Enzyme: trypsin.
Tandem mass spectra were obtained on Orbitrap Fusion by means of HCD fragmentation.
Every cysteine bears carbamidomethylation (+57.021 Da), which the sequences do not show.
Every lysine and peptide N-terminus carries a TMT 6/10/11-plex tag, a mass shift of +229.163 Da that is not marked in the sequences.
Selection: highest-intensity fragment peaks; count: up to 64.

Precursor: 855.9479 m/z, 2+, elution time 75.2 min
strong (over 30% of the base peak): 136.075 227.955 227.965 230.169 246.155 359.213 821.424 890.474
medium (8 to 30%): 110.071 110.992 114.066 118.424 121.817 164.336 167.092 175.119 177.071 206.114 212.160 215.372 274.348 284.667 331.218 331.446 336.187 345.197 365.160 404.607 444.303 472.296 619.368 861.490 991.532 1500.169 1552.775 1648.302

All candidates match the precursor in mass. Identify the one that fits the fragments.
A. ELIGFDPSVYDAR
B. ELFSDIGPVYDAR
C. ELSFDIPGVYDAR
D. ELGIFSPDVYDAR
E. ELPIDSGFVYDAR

B = ELFSDIGPVYDAR. The counts of b and y ions that match are 4 for A, 8 for B, 6 for C, 4 for D and 4 for E.

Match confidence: secure
Annotated peaks: 136.08 imm. Y; 175.12 y1; 230.17 tag ion; 246.16 y2; 331.22 a1; 359.21 b1; 444.30 a2; 472.30 b2; 619.37 b3; 821.42 b5; 890.47 y8; 991.53 b7